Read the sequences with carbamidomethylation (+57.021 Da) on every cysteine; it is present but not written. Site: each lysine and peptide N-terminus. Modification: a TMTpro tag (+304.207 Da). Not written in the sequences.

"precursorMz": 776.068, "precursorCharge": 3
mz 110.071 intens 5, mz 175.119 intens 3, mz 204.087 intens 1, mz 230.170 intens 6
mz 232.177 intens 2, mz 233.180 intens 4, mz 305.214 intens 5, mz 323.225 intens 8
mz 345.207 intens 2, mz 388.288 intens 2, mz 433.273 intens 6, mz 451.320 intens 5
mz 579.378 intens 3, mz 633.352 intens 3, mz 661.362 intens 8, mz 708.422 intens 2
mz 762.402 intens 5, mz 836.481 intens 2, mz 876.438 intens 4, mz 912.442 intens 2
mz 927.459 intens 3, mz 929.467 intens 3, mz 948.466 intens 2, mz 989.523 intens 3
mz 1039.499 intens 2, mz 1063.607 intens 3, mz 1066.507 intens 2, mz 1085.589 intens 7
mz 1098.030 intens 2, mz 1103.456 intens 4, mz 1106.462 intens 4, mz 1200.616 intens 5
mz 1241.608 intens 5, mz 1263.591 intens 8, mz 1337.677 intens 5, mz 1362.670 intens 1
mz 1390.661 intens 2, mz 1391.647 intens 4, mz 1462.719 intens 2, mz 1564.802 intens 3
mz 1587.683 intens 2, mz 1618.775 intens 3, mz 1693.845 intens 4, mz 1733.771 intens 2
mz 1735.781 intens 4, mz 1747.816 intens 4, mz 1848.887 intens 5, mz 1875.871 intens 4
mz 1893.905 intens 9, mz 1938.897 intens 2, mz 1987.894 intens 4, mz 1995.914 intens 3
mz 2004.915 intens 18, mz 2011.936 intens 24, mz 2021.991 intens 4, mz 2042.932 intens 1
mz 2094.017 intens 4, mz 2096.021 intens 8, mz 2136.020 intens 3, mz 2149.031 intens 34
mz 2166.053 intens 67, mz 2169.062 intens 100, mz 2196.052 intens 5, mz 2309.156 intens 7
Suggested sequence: QAEENLHDQVQEQK plus a sodium ion in place of a proton (+21.982 Da), site not determined
ID confidence: 90%
Competing matches: none found
Protein match: Early endosome antigen 1 (Eea1, A0A8I6AIN6)
What each peak is:
mz,ion
110.071,immonium H
305.214,intact tag
433.273,b1
451.320,y1
579.378,y2
633.352,b3
708.422,y3
762.402,b4
836.481,y4
876.438,b5
989.523,b6
1063.607,y6
1200.616,y7
1263.591,b8
1337.677,y8
1391.647,b9
1564.802,y10
1618.775,b11
1693.845,y11
1747.816,b12
1875.871,b13

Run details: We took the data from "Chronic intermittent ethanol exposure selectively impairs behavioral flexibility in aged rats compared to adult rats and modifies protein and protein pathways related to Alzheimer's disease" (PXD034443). Source organism: Rattus norvegicus. Sample conditions: material: hippocampus; time: aged (70 weeks old at start); tmt mix: ethanol gavage and water gavage rats; fraction: 9. The protein sample was treated with trypsin for digestion. Instrument | Q Exactive HF.